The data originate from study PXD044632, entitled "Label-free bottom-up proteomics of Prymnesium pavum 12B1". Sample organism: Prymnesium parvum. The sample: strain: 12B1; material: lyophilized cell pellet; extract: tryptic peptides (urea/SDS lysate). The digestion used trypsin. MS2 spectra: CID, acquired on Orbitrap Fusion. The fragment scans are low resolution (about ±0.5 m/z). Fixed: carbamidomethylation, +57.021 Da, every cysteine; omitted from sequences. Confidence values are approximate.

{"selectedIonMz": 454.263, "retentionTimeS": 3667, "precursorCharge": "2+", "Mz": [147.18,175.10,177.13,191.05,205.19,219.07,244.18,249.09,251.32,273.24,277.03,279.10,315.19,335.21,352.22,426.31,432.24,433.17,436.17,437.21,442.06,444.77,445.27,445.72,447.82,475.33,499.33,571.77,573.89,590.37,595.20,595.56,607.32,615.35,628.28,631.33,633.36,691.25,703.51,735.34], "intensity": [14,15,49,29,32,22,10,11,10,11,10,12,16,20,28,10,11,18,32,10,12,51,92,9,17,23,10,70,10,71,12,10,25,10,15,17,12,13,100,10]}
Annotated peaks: 147.18 -> y1 +K; 475.33 -> y4 +SLK; 590.37 -> y5 +D; 703.51 -> y6 +L; 352.22 -> y6^2; 205.19 -> b2 +GF; 433.17 -> b4 +LD; 633.36 -> b6 +SL; 615.35 -> b6-18; 177.13 -> a2; 445.27 -> prec-18^2
Top candidate: GFLDSLKK
Estimated confidence: 99%
Formula: C42H70N10O12
Monoisotopic mass: 906.5175 Da
Protein match: Peptidyl-prolyl cis-trans isomerase (AB1Y20_006598, A0AB34J126)
Species: Prymnesium parvum
Stretches of unproven order: G1-F2, S5-L6